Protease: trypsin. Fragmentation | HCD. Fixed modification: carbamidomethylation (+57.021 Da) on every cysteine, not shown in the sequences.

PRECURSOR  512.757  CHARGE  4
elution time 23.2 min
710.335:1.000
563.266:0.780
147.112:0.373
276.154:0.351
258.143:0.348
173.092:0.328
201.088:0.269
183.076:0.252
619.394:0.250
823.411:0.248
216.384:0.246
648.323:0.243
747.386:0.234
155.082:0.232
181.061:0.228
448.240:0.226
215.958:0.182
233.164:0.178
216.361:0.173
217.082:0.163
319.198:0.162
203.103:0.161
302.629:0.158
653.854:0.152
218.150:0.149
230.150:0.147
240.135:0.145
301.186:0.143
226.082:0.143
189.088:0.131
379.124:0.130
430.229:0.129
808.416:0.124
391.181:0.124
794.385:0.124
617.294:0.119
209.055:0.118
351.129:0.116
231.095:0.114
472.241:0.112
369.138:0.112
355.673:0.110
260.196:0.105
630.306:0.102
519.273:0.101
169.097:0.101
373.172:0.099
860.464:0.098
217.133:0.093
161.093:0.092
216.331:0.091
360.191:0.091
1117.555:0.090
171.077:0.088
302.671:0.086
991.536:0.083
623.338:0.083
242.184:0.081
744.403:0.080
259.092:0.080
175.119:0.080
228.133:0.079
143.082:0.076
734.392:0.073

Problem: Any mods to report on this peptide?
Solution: No reportable modification.

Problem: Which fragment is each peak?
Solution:
- 147.112: y1
- 276.154: y2
- 391.181: y3
- 519.273: y4
- 648.323: y5
- 747.386: y6
- 860.464: y7
- 1117.555: y9
- 623.338: y10++
- 744.403: y12++
- 430.229: y14++++
- 258.143: y2-H2O
- 373.172: y3-H2O
- 630.306: y5-H2O
- 226.082: b2-H2O
- 472.241: int VEKD

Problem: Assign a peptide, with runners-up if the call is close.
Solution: ENSTEELKEQLVEKDEK
Certainty: 0.99
Other possibilities: none close